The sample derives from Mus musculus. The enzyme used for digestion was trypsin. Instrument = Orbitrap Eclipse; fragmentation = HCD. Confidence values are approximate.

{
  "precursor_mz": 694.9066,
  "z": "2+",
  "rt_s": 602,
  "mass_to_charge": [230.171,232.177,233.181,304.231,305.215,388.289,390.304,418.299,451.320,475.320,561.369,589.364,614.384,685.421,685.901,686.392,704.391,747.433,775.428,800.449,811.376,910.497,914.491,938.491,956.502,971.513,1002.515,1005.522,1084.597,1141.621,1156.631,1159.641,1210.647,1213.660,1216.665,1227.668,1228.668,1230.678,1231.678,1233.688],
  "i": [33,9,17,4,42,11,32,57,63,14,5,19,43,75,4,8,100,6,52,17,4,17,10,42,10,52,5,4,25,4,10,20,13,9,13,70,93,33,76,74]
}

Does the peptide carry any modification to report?
Yes. Modification(s): a TMTpro tag on the N-terminus and a TMTpro tag on K7.

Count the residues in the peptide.
Length: 7 residues.

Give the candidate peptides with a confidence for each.
(tmtpro)-LGNDAYK(tmtpro) (almost certain, 99%)

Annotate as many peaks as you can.
305.215 whole tag, 390.304 a1, 418.299 b1, 451.320 y1, 475.320 b2, 561.369 a3, 589.364 b3, 614.384 y2, 685.421 y3, 685.901 p-H2O²⁺, 686.392 p-NH3²⁺, 704.391 b4, 747.433 a5, 775.428 b5, 800.449 y4, 910.497 a6, 914.491 y5, 938.491 b6, 971.513 y6

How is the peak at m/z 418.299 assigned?
Peak at m/z 418.299, assigned b1: the first residue (L), charge 1+.

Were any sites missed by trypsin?
None present.

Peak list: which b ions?
b1, b2, b3, b4, b5 and b6.